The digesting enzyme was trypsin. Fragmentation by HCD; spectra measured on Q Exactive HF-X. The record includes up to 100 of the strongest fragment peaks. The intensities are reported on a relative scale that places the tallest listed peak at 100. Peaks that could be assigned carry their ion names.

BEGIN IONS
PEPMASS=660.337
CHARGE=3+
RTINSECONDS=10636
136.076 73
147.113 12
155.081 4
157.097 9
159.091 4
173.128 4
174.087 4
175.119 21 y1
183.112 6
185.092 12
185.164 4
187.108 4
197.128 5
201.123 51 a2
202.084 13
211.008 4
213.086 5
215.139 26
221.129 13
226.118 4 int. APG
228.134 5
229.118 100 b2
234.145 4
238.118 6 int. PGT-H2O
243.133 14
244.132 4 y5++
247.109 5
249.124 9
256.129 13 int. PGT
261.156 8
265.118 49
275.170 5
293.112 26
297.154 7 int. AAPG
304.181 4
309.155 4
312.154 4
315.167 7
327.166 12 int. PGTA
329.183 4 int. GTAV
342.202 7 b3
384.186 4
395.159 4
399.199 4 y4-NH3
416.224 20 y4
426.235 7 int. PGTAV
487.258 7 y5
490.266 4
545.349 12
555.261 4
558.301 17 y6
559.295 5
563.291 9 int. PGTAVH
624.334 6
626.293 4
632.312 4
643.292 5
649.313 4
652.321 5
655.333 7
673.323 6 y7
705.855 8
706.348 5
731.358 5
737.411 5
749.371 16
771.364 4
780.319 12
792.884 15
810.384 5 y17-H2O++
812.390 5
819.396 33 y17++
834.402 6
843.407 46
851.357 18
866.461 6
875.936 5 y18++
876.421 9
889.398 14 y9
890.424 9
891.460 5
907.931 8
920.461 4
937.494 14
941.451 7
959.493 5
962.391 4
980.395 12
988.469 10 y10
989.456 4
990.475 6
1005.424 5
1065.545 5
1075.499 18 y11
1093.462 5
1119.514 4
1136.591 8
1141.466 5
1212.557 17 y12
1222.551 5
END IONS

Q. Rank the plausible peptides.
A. VELPGTAVHSVSEDAAPGSR
Match probability: 0.90
Lower-ranked matches: none

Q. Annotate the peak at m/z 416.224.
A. m/z 416.224 is y4: the last 4 residues (PGSR), charge 1+.

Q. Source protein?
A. Solute carrier family 12 member 2 (SLC12A2, A0A8I3WUF6, Callithrix jacchus), residues 32 to 51.

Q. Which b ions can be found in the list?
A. b2 and b3.

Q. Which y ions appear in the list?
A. y1, y4, y5, y6, y7, y9, y10, y11, y12, y17 and y18.